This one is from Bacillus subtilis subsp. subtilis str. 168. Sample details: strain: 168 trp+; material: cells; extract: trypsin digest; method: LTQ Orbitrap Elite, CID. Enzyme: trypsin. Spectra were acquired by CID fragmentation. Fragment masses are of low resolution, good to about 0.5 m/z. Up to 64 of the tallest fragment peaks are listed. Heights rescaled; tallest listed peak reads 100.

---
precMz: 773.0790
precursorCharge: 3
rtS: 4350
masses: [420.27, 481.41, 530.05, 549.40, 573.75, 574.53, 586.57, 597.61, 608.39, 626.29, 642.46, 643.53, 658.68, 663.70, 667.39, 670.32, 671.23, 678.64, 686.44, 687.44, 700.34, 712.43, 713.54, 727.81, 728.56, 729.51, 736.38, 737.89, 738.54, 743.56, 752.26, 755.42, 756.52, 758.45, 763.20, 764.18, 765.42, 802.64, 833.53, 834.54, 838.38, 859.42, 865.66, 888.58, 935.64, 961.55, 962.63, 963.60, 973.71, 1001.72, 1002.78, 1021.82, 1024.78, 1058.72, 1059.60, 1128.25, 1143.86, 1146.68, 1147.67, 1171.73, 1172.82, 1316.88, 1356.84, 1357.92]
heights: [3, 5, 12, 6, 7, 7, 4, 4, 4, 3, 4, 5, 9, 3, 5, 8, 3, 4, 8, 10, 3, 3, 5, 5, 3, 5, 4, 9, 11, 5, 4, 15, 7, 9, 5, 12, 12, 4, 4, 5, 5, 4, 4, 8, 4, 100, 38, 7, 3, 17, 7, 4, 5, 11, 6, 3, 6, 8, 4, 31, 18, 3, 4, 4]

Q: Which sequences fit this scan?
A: IRFPETSGIGIK[Carbamidomethyl]PVSEEGTSR
Posterior probability: 0.90
Other contenders: none in contention

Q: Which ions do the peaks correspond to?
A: 420.27 -> y4, 530.05 -> b10^2+, 549.40 -> y5, 586.57 -> b11^2+, 643.53 -> b5, 658.68 -> y12^2+, 686.44 -> b19^3+, 765.42 -> y7, 888.58 -> b8, 961.55 -> y9, 962.63 -> y9 isotope, 1001.72 -> b9, 1002.78 -> b9 isotope, 1024.78 -> y19^2+, 1058.72 -> b10, 1059.60 -> b10 isotope, 1146.68 -> y10, 1147.67 -> y10 isotope, 1171.73 -> b11, 1172.82 -> b11 isotope, 1316.88 -> y12, 1356.84 -> b12

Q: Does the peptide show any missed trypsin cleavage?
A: No cut occurred after R2, so the count is 1.

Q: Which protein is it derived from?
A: Isocitrate dehydrogenase [NADP] (icd, P39126), residues 179 to 199.

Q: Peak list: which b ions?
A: b5, b8, b9, b10, b11, b12 and b19.